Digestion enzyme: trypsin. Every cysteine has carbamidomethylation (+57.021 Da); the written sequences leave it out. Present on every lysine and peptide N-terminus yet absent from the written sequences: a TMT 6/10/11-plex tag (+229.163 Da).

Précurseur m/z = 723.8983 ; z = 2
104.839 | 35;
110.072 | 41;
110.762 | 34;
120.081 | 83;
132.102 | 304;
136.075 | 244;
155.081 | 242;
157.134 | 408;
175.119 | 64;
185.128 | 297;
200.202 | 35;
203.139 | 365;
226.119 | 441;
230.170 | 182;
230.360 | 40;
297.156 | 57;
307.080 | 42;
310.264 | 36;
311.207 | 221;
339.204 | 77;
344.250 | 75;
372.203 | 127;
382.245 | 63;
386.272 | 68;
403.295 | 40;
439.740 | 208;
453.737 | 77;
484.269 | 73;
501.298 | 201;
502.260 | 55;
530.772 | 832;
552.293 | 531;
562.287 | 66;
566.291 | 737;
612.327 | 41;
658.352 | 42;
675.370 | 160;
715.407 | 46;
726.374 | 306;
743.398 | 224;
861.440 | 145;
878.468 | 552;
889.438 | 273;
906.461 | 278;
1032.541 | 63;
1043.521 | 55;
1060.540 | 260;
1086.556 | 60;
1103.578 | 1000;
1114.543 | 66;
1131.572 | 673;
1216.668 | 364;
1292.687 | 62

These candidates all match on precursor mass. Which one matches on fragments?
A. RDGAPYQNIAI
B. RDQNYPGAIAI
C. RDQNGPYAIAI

Candidate B. b and y ions matched in the spectrum: 7 for A, 13 for B and 10 for C.

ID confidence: 99%
Identified fragments: y1 (132.102); immonium Y (136.075); int(PG) (155.081); y2-H2O (185.128); y2 (203.139); int(PGA) (226.119); tag ion (230.170); int(PGAI) (339.204); b1 (386.272); b5++ (453.737); b2-NH3 (484.269); b2 (501.298); b6++ (502.260); b7++ (530.772); b8++ (566.291); b3-NH3 (612.327); b10++ (658.352); a4 (715.407); b4-NH3 (726.374); b4 (743.398); a5 (878.468); b5-NH3 (889.438); b5 (906.461); a7 (1032.541); b7-NH3 (1043.521); b7 (1060.540); a8 (1103.578); b8-NH3 (1114.543); b8 (1131.572)